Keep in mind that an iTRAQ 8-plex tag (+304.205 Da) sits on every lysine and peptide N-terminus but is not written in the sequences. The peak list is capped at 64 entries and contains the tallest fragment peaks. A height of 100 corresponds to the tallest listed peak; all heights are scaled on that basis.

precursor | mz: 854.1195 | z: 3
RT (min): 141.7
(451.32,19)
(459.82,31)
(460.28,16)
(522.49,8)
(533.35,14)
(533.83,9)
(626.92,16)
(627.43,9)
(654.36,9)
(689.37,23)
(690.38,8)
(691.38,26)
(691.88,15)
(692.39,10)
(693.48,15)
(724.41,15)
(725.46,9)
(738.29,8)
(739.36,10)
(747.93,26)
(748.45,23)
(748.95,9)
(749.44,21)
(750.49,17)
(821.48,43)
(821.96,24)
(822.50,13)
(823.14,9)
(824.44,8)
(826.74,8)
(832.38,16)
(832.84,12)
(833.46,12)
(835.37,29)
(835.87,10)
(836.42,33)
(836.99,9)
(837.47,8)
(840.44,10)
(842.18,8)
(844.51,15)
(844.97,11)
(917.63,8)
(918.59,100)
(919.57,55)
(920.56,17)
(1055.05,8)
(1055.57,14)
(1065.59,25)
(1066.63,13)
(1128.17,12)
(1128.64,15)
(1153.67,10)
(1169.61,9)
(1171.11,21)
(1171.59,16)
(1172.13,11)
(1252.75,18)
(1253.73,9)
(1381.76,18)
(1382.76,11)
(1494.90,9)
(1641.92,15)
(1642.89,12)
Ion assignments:
mz,ion
451.32,y1
693.48,y3
821.48,y4
918.59,y5
459.82,y5++
1065.59,y6
533.35,y6++
654.36,y8++
1153.67,b7
1252.75,b8
626.92,b8++
1381.76,b9
691.38,b9++
1494.90,b10
747.93,b10++
1641.92,b11
1055.05,b15++
1066.63,y6 M+1
1253.73,b8 M+1
1382.76,b9 M+1
1642.89,b11 M+1
Plausible peptides:
1. TIDWVSFVEIM(ox)PQNQK picked at isotope +1 (0.85)
Modifications: oxidation on M11
Theoretical neutral mass: 2558.3664 Da
Share of listed intensity explained: 42%
Bond coverage: 8 of 15
Residues whose order the peaks leave open: T1-F7, N14-Q15

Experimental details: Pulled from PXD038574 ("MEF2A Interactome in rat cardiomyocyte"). Species of origin: Rattus norvegicus. Anti-Flag magnetic bead IP, acidic elution, trypsin digestion, iTRAQ 6-plex labelling, pooled, C18 desalting and high-pH reversed-phase fractionation; nano-LC C18 on Orbitrap Fusion with SPS-MS3 quantification. Sample conditions: strain: Sprague Dawley; material: primary neonatal cardiomyocytes; treatment: anti-Flag immunoprecipitation; medium: DMEM/F12 with 10% fetal bovine serum; mixed conditions: 3 Flag-MEF2A transfected and 3 non-transfected control IPs. Protease for the digest: trypsin. Instrument: Orbitrap Fusion (fragmentation by CID). The fragment scans are low resolution (about ±0.5 m/z).